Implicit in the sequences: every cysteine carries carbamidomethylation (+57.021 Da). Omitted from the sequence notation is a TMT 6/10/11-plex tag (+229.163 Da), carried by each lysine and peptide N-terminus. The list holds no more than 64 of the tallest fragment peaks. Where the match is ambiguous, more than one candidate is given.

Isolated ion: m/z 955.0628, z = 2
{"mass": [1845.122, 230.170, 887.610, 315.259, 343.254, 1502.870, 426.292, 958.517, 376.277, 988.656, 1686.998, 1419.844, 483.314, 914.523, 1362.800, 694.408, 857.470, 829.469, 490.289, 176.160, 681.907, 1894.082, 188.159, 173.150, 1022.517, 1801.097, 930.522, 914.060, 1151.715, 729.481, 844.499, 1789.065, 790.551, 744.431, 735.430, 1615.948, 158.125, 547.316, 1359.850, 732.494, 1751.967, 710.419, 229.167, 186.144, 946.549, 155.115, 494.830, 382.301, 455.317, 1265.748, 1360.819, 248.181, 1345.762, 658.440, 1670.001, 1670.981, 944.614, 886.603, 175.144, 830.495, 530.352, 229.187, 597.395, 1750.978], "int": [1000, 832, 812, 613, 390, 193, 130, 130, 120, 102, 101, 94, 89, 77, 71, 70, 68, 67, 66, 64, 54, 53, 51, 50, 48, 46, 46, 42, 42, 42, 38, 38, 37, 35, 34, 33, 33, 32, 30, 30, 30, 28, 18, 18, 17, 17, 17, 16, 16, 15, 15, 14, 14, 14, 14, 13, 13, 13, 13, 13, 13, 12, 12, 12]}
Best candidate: IM(ox)GPNYTPGKK
Chance of being right: 0.99
PTMs: oxidation on M2
Elemental formula: C78[13C]12H148N17[15N]3O22S
Theoretical neutral mass: 1908.1111 Da
Precursor error: -0.0 ppm
Explained intensity: 65%
Cleavages seen: 9 of 10
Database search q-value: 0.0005
Protein's organism: Homo sapiens
Peaks accounted for:
230.170  tag ion
315.259  a1
343.254  b1
376.277  y1
426.292  b2-CH4SO
483.314  b3-CH4SO
490.289  b2
494.830  y5²⁺
547.316  b3
681.907  y8²⁺
694.408  b5-CH4SO
710.419  y9²⁺
790.551  y3
857.470  b6-CH4SO
887.610  y4
946.549  precursor-NH3²⁺
958.517  b7-CH4SO
988.656  y5
1022.517  b7
1151.715  y6
1265.748  y7
1345.762  y8-NH3
1362.800  y8
1419.844  y9
1502.870  y10-CH4SO

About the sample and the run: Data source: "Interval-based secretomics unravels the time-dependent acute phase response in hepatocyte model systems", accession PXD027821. Material from Homo sapiens was analysed. Recorded for this sample: material: secretome (cell culture supernatant). Digest: trypsin. Mass spectrometer used: Q Exactive.